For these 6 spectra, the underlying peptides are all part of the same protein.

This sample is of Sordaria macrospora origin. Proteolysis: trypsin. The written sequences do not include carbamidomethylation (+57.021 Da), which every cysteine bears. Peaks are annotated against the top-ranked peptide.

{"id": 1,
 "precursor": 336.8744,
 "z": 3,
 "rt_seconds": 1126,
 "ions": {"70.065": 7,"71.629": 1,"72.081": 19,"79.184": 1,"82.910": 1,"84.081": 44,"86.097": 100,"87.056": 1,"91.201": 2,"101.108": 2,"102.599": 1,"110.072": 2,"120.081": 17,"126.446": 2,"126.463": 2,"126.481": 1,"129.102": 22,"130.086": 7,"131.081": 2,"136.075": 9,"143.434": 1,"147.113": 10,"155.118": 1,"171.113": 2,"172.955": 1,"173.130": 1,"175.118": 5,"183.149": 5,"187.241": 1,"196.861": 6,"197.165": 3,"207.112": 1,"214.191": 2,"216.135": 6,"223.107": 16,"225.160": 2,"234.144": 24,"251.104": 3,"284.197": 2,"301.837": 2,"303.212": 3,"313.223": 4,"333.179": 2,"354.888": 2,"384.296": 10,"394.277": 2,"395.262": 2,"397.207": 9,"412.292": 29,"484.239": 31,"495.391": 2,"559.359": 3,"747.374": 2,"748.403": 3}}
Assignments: 72.081 (imm V), 84.081 (imm K-NH3), 86.097 (imm L/I), 101.108 (a(1)), 129.102 (y(1)-H2O), 130.086 (y(1)-NH3), 136.075 (imm Y), 147.113 (y(1)), 171.113 (AV internal), 214.191 (a(2)), 216.135 (y(2)-H2O), 223.107 (SY-CO internal), 225.160 (b(2)-NH3), 234.144 (y(2)), 251.104 (SY internal), 284.197 (LAV internal), 313.223 (b(3)), 384.296 (a(4)), 394.277 (b(4)-H2O), 395.262 (b(4)-NH3), 397.207 (y(3)), 412.292 (b(4)), 484.239 (y(4))
Matches:
- KLAVISYSK, probability 0.99

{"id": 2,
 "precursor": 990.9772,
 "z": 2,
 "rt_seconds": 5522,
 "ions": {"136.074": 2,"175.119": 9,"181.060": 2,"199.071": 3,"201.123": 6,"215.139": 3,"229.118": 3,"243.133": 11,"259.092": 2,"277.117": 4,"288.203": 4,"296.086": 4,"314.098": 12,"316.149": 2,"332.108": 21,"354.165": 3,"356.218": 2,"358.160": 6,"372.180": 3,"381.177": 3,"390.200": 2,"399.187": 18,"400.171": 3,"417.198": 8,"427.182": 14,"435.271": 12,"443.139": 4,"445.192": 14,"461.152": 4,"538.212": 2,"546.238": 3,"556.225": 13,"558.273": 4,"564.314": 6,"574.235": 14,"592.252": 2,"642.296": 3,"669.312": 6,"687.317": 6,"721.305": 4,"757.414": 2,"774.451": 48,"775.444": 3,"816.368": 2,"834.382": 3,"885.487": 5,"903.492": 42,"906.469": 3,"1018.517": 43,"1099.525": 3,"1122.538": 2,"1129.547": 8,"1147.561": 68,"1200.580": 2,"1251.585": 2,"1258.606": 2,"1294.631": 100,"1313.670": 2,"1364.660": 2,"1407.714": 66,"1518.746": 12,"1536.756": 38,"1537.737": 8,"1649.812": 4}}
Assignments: 175.119 (y(1)), 199.071 (b(2)-H2O), 201.123 (DI-CO internal), 215.139 (IE-CO internal), 229.118 (DI internal), 243.133 (IE internal), 277.117 (FE internal), 288.203 (y(2)), 314.098 (b(3)-H2O), 316.149 (SDI internal), 332.108 (b(3)), 356.218 (IEL internal), 358.160 (DIE internal), 390.200 (ELF internal), 417.198 (a(4)), 427.182 (b(4)-H2O), 435.271 (y(3)), 445.192 (b(4)), 546.238 (a(5)), 556.225 (b(5)-H2O), 564.314 (y(4)), 574.235 (b(5)), 669.312 (b(6)-H2O), 687.317 (b(6)), 774.451 (y(6)), 816.368 (b(7)-H2O), 834.382 (b(7)), 885.487 (y(7)-H2O), 903.492 (y(7)), 1018.517 (y(8)), 1129.547 (y(9)-H2O), 1147.561 (y(9)), 1294.631 (y(10)), 1407.714 (y(11)), 1518.746 (y(12)-H2O), 1536.756 (y(12))
Matches:
- ESDIELFEDEPIEFIR, probability 0.99

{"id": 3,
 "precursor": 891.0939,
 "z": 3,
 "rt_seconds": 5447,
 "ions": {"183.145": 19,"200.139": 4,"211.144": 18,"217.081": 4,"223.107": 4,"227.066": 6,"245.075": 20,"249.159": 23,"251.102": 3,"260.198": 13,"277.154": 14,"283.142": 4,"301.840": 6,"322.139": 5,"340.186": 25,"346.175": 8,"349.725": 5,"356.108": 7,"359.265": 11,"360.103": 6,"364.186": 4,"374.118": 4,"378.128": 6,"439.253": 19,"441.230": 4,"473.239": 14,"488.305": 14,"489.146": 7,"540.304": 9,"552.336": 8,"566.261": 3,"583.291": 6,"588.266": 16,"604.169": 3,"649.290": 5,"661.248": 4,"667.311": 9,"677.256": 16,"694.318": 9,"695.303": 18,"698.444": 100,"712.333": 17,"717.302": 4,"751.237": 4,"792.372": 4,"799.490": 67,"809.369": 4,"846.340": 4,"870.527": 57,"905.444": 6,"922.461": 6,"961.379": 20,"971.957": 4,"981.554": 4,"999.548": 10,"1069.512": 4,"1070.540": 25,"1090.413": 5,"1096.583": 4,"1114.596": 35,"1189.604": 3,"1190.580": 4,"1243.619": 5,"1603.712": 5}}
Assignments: 211.144 (PL internal), 217.081 (DE-CO internal), 223.107 (SY-CO internal), 227.066 (DE-H2O internal), 245.075 (DE internal), 249.159 (a(2)), 251.102 (SY internal), 260.198 (y(2)), 277.154 (b(2)), 283.142 (ANP internal), 322.139 (SYA internal), 340.186 (PIE internal), 346.175 (b(3)-H2O), 349.725 (y(6)++), 356.108 (DEE-H2O internal), 359.265 (y(3)), 360.103 (DDE internal), 364.186 (b(3)), 374.118 (DEE internal), 378.128 (FDD internal), 439.253 (PIEV internal), 441.230 (TPIE internal), 473.239 (PLFD internal), 488.305 (y(4)), 489.146 (DDEE internal), 552.336 (PIEVL internal), 588.266 (PLFDD internal), 694.318 (b(6)-H2O), 695.303 (b(6)-NH3), 698.444 (y(6)), 712.333 (b(6)), 717.302 (PLFDDE internal), 799.490 (y(7)), 809.369 (b(7)), 870.527 (y(8)), 905.444 (b(8)-NH3), 922.461 (b(8)), 971.957 (y(17)-NH3++), 981.554 (y(9)-H2O), 1096.583 (y(10)-H2O), 1114.596 (y(10))
Matches:
- YLSYANPLFDDEEDEATPIEVLK, probability 0.99

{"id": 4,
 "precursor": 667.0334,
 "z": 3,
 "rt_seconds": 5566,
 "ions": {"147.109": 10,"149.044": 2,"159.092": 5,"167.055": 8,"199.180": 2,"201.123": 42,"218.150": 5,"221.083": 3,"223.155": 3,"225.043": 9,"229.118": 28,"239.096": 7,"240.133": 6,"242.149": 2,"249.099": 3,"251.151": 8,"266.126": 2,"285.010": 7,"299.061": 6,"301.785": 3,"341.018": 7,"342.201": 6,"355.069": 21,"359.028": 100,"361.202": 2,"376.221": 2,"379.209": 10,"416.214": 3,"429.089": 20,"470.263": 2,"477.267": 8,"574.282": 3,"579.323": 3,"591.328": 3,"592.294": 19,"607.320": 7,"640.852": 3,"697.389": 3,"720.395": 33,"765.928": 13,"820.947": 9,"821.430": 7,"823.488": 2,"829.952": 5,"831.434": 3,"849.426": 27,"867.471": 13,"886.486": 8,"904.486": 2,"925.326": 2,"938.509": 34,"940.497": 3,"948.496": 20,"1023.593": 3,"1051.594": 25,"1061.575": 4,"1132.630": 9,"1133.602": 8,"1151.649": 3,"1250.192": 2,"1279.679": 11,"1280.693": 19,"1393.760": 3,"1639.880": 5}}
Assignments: 201.123 (a(2)), 218.150 (y(2)), 223.155 (HL-CO internal), 229.118 (b(2)), 242.149 (LQ internal), 251.151 (HL internal), 266.126 (QH internal), 342.201 (b(3)), 376.221 (y(4)), 379.209 (LQH internal), 416.214 (y(8)-H2O++), 470.263 (b(4)), 477.267 (y(5)), 574.282 (y(6)-H2O), 579.323 (a(5)), 592.294 (y(6)), 607.320 (b(5)), 720.395 (b(6)), 820.947 (y(15)-NH3++), 831.434 (y(8)-H2O), 849.426 (y(8)), 867.471 (b(7)), 938.509 (b(8)), 948.496 (y(9)), 1023.593 (a(9)), 1051.594 (b(9)), 1061.575 (y(10)), 1132.630 (y(11)), 1639.880 (y(15)-H2O)
Matches:
- DLLQHLFALVEKDTSAAK, probability 0.99

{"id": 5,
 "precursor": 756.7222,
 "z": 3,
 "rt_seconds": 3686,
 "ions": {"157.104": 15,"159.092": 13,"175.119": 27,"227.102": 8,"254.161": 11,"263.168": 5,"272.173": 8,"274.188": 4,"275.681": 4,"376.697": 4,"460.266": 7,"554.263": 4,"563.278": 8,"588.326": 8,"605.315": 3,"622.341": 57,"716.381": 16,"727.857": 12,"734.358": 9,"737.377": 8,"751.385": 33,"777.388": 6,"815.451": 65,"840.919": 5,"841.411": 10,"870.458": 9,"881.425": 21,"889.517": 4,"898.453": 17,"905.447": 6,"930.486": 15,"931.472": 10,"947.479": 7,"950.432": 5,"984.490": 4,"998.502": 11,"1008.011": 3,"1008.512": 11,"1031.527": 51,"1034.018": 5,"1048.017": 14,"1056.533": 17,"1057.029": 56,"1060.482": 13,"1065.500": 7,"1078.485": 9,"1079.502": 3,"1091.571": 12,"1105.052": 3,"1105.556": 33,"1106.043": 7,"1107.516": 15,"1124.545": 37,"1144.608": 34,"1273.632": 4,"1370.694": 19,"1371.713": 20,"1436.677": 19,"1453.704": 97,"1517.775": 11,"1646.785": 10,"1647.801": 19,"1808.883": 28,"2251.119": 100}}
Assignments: 159.092 (imm W), 175.119 (y(1)), 227.102 (PE internal), 254.161 (b(2)), 274.188 (y(2)), 460.266 (y(3)), 554.263 (b(9)-NH3++), 588.326 (y(4)), 605.315 (b(5)-NH3), 622.341 (b(5)), 716.381 (y(5)), 734.358 (b(6)-NH3), 751.385 (b(6)), 815.451 (y(6)), 840.919 (b(14)++), 870.458 (a(7)), 881.425 (y(14)++), 898.453 (b(7)), 930.486 (y(7)), 1008.011 (y(16)++), 1031.527 (y(8)), 1048.017 (y(17)-NH3++), 1056.533 (y(17)++), 1107.516 (b(9)-NH3), 1124.545 (b(9)), 1144.608 (y(9)), 1370.694 (y(11)), 1436.677 (b(12)-NH3), 1453.704 (b(12)), 1517.775 (y(12)), 1808.883 (b(15))
Matches:
- RPPRDEFPEITDVQQWVR, probability 0.99

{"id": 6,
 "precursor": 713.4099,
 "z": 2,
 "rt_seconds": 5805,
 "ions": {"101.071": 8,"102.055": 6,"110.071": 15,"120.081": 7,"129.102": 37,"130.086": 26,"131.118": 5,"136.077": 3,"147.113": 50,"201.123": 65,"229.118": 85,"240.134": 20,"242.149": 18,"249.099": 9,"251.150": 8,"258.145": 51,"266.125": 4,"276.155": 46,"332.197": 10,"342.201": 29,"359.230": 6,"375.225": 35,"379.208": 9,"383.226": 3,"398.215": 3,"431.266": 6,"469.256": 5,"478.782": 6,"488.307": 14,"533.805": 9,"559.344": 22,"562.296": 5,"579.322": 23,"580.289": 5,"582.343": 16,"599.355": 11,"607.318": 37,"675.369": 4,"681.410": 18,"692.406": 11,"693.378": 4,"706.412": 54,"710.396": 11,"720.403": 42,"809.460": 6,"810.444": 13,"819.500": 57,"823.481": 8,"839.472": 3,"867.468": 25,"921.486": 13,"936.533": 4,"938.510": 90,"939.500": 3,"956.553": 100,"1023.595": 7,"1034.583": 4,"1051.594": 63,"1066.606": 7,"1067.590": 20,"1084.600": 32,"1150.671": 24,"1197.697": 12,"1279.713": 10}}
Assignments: 101.071 (imm Q), 102.055 (imm E), 110.071 (imm H), 120.081 (imm F), 129.102 (y(1)-H2O), 130.086 (y(1)-NH3), 147.113 (y(1)), 201.123 (a(2)), 229.118 (b(2)), 242.149 (LQ internal), 251.150 (HL internal), 258.145 (y(2)-H2O), 266.125 (QH internal), 276.155 (y(2)), 332.197 (LFA internal), 342.201 (b(3)), 375.225 (y(3)), 379.208 (LQH internal), 398.215 (HLF internal), 431.266 (FALV internal), 469.256 (HLFA internal), 478.782 (y(8)++), 488.307 (y(4)), 533.805 (y(9)-H2O++), 559.344 (y(5)), 579.322 (a(5)), 599.355 (y(10)++), 607.318 (b(5)), 692.406 (a(6)), 706.412 (y(6)), 720.403 (b(6)), 819.500 (y(7)), 839.472 (a(7)), 867.468 (b(7)), 921.486 (b(8)-NH3), 938.510 (b(8)), 956.553 (y(8)), 1023.595 (a(9)), 1051.594 (b(9)), 1066.606 (y(9)-H2O), 1067.590 (y(9)-NH3), 1150.671 (b(10)), 1197.697 (y(10)), 1279.713 (b(11))
Matches:
- DLLQHLFALVEK, probability 0.99

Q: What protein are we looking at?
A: Importin N-terminal domain-containing protein (SMACR_04482, A0A8S9A044).

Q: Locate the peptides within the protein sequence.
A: YLSYANPLFDDEEDEATPIEVLK (240-262), ESDIELFEDEPIEFIR (350-365), DLLQHLFALVEK (541-552), DLLQHLFALVEKDTSAAK (541-558), KLAVISYSK (835-843), RPPRDEFPEITDVQQWVR (907-924).

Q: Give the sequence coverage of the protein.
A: Of 959 residues, they cover 84 (9%).